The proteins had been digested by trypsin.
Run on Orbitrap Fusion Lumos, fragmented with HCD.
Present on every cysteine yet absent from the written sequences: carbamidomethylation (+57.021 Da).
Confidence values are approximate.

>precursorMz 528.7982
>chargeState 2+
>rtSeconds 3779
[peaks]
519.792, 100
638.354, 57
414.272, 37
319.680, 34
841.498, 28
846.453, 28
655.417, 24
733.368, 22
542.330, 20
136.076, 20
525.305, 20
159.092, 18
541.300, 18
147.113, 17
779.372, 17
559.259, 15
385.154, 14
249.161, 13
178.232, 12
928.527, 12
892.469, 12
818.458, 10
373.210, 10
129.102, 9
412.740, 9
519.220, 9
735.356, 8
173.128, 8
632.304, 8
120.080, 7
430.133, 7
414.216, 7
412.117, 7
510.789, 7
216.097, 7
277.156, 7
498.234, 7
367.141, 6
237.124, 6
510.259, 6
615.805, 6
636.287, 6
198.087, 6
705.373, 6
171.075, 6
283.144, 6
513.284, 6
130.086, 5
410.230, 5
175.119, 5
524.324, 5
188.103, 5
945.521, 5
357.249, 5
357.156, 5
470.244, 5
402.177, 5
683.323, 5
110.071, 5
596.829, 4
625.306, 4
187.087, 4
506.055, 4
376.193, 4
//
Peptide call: QSWLQGPLK [99%]
Calculated mass: 1055.5764 Da
Explained intensity: 46%
Bond coverage: 7 of 8
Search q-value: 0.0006
Order taken from the database: P7-L8
Identified fragments: 129.102 y1-H2O | 130.086 y1-NH3 | 147.113 y1 | 159.092 Imm-W | 188.103 a2 | 198.087 b2-H2O | 216.097 b2 | 357.249 y3 | 385.154 b3-NH3 | 402.177 b3 | 412.740 y7-NH3(2+) | 414.272 y4 | 498.234 b4-NH3 | 519.792 precursor-H2O(2+) | 525.305 y5-NH3 | 542.330 y5 | 625.306 b5-H2O | 655.417 y6 | 683.323 b6-NH3 | 841.498 y7 | 892.469 b8-H2O | 928.527 y8